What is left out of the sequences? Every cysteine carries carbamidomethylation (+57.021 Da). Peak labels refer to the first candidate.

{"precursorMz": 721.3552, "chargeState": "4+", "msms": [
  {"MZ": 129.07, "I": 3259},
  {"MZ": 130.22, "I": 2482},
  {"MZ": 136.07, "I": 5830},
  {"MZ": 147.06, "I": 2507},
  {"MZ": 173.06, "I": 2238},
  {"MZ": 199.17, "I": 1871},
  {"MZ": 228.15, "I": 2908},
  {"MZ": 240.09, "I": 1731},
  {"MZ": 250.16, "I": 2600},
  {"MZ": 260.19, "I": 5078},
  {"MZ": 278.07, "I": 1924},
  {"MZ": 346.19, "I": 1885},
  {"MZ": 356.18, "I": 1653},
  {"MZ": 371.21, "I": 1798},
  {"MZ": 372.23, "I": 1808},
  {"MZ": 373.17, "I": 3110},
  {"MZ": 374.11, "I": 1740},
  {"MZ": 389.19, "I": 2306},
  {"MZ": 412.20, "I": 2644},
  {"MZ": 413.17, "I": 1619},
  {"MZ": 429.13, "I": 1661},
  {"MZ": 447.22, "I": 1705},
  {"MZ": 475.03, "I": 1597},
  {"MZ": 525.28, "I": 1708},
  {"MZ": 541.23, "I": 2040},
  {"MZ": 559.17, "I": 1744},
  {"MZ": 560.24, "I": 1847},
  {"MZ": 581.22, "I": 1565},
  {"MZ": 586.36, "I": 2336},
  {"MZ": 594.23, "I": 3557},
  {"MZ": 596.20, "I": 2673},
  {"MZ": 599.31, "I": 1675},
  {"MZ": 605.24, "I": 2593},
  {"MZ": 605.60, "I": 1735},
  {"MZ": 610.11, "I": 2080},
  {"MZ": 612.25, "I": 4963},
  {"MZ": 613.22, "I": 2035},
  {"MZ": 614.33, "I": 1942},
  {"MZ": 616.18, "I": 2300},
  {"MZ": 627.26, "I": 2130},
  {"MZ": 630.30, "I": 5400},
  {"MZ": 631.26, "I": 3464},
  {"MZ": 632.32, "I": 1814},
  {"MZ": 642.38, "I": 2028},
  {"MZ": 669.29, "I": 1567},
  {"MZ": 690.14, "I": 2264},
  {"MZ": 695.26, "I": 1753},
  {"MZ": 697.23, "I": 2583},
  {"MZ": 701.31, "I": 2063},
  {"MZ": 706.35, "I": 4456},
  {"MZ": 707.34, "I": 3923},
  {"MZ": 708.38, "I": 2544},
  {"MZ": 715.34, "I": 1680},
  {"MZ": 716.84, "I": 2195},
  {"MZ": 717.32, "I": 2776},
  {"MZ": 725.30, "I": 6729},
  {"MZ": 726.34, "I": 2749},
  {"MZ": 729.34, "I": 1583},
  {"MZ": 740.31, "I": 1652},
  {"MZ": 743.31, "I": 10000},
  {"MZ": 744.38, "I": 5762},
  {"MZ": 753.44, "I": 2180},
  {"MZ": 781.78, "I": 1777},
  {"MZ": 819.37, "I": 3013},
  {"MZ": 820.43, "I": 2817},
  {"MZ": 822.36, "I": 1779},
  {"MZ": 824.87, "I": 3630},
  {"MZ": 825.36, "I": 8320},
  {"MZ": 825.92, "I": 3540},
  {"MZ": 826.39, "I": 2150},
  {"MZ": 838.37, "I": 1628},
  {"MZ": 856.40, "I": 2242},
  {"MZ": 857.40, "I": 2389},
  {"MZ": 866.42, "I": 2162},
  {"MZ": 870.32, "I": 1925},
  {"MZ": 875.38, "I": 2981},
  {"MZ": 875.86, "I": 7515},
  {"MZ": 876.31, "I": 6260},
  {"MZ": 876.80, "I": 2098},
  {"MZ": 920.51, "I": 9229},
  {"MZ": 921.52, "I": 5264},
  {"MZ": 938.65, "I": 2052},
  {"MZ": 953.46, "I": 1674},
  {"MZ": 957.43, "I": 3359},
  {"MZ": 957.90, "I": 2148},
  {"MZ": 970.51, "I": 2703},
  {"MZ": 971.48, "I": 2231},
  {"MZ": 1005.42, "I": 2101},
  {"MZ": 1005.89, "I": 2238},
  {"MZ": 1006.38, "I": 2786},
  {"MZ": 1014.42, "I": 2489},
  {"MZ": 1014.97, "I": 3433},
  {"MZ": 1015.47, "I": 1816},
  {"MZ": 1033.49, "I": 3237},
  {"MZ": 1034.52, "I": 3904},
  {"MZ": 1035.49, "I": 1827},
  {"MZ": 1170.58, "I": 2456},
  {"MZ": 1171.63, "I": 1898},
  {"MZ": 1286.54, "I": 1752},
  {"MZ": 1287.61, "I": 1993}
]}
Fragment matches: y1 +K (147.06) | y2 +L (260.19) | y3 +E (389.19) | y5 +SE (605.24) | y6 +T (706.35) | y7 +L (819.37) | y8 +T (920.51) | y9 +I (1033.49) | y10 +H (1170.58) | y14^2+ (825.36) | y16^2+ +YT (957.43) | b5 (559.17) | b6 +A (630.30) | b7 +L (743.31) | b8 +L (856.40) | b9 +N (970.51) | y1-18 (129.07) | y3-18 (371.21) | b2-18 (240.09) | b4-18 (412.20) | b5-18 (541.23) | b6-18 (612.25) | b8-18 (838.37) | b9-17 (953.46) | a7 (715.34) | y3-17 or b7^2+ (372.23) | y15^2+ or b23^3+ (875.38) | Imm-Y (136.07) | b7 isotope (744.38) | y8 isotope (921.52) | y10 isotope (1171.63)
Shortlist:
1. EKGDEALLNYTSEFDHITLTSEELK [near certain, 99%]
Mods: none | Molecular formula: C126H196N30O47 | Calculated mass: 2881.3869 Da | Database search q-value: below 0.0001 | Organism: Trichodesmium erythraeum | Observed mass: 2881.392 Da

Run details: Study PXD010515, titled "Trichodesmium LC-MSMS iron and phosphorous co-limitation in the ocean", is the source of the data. Material from Trichodesmium erythraeum IMS101 was analysed. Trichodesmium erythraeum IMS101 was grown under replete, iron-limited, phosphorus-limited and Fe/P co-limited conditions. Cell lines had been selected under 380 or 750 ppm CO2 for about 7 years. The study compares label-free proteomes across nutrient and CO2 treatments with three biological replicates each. Experimental condition: strain: IMS101. Cleavage enzyme: trypsin. Recorded on Orbitrap Fusion. The fragment scans are low resolution (about ±0.5 m/z).